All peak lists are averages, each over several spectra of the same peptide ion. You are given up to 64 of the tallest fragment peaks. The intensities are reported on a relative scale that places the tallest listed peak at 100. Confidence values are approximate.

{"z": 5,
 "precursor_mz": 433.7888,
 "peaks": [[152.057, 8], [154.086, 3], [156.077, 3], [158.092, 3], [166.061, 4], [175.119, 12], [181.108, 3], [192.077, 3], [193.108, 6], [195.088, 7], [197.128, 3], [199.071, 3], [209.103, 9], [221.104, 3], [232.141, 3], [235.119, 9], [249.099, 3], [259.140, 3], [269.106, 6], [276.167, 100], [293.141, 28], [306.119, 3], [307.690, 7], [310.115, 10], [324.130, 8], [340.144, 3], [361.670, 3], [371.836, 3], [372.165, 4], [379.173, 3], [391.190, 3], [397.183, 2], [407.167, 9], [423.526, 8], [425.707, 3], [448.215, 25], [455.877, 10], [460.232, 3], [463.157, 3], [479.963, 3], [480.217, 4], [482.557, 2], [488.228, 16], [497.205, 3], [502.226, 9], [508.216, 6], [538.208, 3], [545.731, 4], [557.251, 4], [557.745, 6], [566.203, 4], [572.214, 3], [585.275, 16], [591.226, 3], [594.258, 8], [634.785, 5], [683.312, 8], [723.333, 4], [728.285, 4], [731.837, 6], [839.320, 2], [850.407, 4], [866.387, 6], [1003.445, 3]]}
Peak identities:
y2 276.167
y5^2+ 293.141
y4 448.215
y13^3+ 488.228
y5 585.275
y1 175.119
internal-HGD 310.115
y12^3+ 455.877
y9^2+ 502.226
internal-AH 209.103
internal-PH 235.119
y12^2+ 683.312
y11^3+ 423.526
internal-DAH 324.130
internal-HG 195.088
internal-HM 269.106
y8 866.387
y10-NH3^2+ 557.745
y13^2+ 731.837
b5-CH4SO 508.216
y11^2+ 634.785
y10-H2O^2+ 557.251
y9 1003.445
internal-AH-CO 181.108
b5 572.214
internal-PPHQ 460.232
internal-AHM 340.144
y1-NH3 158.092
y2-NH3 259.140
y6^2+ 361.670
y3 391.190
Candidates, best first:
  M(ox)TDAHMPPHQHGSHHGDTR [0.65]
  MTDAHM(ox)PPHQHGSHHGDTR [0.35]
The doubt is over which residue is modified.
Protein match: N-methyl-L-tryptophan oxidase (solA, P40874)
Taxon: Escherichia coli

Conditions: Biological source: Escherichia coli. These are HCD spectra.